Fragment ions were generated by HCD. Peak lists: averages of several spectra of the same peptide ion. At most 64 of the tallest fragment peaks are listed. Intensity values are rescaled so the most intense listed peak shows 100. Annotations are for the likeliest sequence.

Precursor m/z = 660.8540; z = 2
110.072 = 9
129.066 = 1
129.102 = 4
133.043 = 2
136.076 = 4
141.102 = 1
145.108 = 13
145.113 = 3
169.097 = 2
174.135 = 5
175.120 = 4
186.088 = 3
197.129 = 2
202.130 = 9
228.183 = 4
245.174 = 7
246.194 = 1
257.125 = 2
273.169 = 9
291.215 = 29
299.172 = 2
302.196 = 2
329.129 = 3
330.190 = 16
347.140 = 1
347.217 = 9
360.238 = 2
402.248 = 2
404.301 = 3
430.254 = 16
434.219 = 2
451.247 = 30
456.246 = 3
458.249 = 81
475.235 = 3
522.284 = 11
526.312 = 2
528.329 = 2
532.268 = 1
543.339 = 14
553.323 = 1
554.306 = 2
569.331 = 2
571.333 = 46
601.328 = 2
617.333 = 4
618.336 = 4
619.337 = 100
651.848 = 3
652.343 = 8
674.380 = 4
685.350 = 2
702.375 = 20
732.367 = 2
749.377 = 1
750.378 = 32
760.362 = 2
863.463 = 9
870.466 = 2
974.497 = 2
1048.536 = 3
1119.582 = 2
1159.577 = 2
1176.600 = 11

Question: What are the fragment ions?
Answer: y1 +K(itraq4) (291.215); y2 +C(cam) (451.247); y3 +A (522.284); y4 +P (619.337); y5 +M (750.378); y6 +I (863.463); y8 +GQ (1048.536); y9 +A (1119.582); b1 +(itraq4)-G (202.130); b2 +A (273.169); b3 +G (330.190); b4 +Q (458.249); b5 +I (571.333); b6 +M (702.375); b8 +PA (870.466); y2-NH3 (434.219); y4-H2O (601.328); y7-NH3 (974.497); b5-H2O (553.323); b5-NH3 (554.306); b6-NH3 (685.350); a1 (174.135); a2 (245.174); a3 (302.196); a4 (430.254); a5 (543.339); a6 (674.380); p-H2O^2 (651.848); p-NH3^2 (652.343); AG internal (129.066); PA-CO internal (141.102); PA internal (169.097); GQ internal (186.088); AGQ internal (257.125); GQI internal (299.172); PAC(cam) internal (329.129); imm(C(cam)) (133.043); whole tag (145.108)

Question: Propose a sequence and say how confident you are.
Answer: (itraq4)-GAGQIMPAC(cam)K(itraq4)
Reliability: very high

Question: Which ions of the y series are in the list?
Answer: y1, y2, y3, y4, y5, y6, y8 and y9.

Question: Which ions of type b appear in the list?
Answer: b1, b2, b3, b4, b5, b6 and b8.

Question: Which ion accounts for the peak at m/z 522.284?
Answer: m/z: 522.284 | Ion: y3 | Description: the last 3 residues (ACK), charge 1+